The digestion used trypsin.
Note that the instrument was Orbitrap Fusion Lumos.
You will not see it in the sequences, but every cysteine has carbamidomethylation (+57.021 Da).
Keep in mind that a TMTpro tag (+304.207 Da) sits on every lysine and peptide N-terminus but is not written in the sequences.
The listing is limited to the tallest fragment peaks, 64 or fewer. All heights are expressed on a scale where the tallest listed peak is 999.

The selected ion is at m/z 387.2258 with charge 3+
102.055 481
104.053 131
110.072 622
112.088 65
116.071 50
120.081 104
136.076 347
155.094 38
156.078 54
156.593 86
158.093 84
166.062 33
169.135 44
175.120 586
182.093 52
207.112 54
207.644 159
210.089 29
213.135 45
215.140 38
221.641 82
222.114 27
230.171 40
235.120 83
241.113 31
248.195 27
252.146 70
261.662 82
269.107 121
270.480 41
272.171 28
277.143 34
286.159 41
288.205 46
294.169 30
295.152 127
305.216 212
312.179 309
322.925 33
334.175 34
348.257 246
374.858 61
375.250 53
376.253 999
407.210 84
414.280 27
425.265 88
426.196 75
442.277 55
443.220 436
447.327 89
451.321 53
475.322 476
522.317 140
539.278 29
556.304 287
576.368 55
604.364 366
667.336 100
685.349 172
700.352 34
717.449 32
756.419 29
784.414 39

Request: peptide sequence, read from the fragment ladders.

The precursor at m/z 387.2258 with charge 3+ has a neutral mass of 1158.656 Da.

From a start of water plus a proton (19.018), the y ions read from the C-terminal end:
y1 175.120: +156.102 = R
y2 312.179: +137.059 = H
y3 443.220: +131.041 = M
y4 556.304: +113.084 = L/I
y5 685.349: +129.045 = E
y6 784.414: +99.065 = V
Delta mass, final y ion to intact peptide (MH+): 375.25 = A with the terminal +304.21

Take a proton (1.007) as the start and read the b series from the N-terminus:
b1 376.253: +375.246 = A with the terminal +304.21
b2 475.322: +99.069 = V
b3 604.364: +129.042 = E
b4 717.449: +113.085 = L/I
Last b ion to MH+ minus water: 424.20 = an unread stretch

Peptide match AVELMHR; calc. mass 1158.650 Da. The masses do not tell L from I, so that choice is not read from the ladders.

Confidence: high
Peak labels: E immonium 102.055, M immonium 104.053, H immonium 110.072, R-NH3 immonium 112.088, y(2)(2+) 156.593, y(1)-NH3 158.093, y(1) 175.120, y(3)(2+) 222.114, internal MH-CO 241.113, internal MH 269.107, y(2)-H2O 294.169, y(2)-NH3 295.152, tag ion 305.216, y(2) 312.179, y(5)-H2O(2+) 334.175, a(1) 348.257, b(1) 376.253, y(3)-NH3 426.196, y(3) 443.220, a(2) 447.327, b(2) 475.322, y(4)-NH3 539.278, y(4) 556.304, a(3) 576.368, b(3) 604.364, y(5)-H2O 667.336, y(5) 685.349, b(4) 717.449, y(6) 784.414